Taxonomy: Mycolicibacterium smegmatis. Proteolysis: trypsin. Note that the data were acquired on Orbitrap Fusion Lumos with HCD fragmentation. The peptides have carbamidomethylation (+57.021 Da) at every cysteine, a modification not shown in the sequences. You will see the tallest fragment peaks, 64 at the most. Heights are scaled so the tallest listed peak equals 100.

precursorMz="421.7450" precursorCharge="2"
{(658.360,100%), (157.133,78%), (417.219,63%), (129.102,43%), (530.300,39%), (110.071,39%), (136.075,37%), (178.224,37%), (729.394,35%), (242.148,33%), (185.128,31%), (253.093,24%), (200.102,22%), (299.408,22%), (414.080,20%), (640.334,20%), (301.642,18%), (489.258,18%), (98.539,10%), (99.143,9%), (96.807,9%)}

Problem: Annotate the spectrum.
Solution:
y5 417.219
y6 530.300
y8 658.360
y9 729.394
b2 185.128
b3 242.148
a2 157.133
int AGA 200.102

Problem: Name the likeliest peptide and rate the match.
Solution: LAGALGGAGR - secure, 99%